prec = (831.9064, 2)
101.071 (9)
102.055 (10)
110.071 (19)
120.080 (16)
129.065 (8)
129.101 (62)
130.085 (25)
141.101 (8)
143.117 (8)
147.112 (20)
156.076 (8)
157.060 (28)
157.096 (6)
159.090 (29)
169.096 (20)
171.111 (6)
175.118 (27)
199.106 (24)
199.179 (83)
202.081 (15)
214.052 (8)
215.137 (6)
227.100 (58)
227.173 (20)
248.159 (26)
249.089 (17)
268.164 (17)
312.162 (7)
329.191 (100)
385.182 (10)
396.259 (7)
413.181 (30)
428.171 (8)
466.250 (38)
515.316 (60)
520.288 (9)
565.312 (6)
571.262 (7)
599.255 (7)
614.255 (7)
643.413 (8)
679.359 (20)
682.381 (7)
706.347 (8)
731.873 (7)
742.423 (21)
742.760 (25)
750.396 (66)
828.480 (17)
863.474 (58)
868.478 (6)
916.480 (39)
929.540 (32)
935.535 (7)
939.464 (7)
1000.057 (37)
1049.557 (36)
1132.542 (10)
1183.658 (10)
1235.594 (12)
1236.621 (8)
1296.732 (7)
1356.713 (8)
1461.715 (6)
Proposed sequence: [Carbamidomethyl]-GSPEWWIANVHPGR (confidence 65%) / anything else (confidence 35%)
Fragment annotation: 175.118 is y1, 329.191 is y3, 466.250 is y4, 565.312 is y5, 679.359 is y6, 750.396 is y7, 863.474 is y8, 1049.557 is y9, 1461.715 is y12, 202.081 is b2, 428.171 is b4, 614.255 is b5, 312.162 is y3-NH3, 413.181 is internal PEW, 599.255 is internal PEWW, 102.055 is E immonium, 110.071 is H immonium, 159.090 is W immonium

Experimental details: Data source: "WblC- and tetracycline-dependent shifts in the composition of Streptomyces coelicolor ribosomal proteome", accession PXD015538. Sampled organism(s): Streptomyces coelicolor A3(2). The sample: strain: A3(2); material: 70S ribosome fraction; genotype: wblC deletion mutant; treatment: tetracycline; dose: 0.25 µg/ml; time: 2 h. Peptides were generated by digestion with trypsin. Precursors were fragmented using HCD; instrument: Q Exactive.